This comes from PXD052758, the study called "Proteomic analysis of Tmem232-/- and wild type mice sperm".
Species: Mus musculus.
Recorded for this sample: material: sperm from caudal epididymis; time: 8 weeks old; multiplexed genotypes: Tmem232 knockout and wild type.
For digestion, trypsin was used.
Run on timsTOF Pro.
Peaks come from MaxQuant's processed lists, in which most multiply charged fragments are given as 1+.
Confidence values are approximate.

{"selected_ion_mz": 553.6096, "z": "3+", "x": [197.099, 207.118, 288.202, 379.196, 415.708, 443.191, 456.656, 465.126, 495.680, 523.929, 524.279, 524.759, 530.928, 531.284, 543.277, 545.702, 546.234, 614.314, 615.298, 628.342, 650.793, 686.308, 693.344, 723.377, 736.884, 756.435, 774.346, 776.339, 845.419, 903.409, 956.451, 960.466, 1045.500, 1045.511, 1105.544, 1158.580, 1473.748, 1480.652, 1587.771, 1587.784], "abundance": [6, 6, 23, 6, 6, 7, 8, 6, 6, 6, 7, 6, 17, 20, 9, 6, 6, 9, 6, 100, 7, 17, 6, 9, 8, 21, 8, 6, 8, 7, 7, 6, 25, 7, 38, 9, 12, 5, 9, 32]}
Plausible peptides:
* AN(+0.98)GEKIC(+57.02)EKPQDIR (confidence 0.98)
Mods: deamidation on N2 and carbamidomethylation on C7
Formula: C68H115N21O25S
Monoisotopic mass: 1657.8094 Da
Precursor error: -1.4 ppm
Share of listed intensity explained: 51%
Cleavages seen: 9 of 13
Organism: Mus musculus
Neutral mass: 1657.807 Da
Order not shown by the fragments: G3-K5, Q11-D12, I13-R14
Ion assignments: y5 at 628.342, y13 at 1587.784, y2 at 288.202, y6 at 756.435, y4 at 531.284, b12^2+ at 686.308, b6 at 614.314, y9 at 1158.580, b7 at 774.346, y12^2+ at 736.884, b8-18^2+ at 443.191, y8 at 1045.511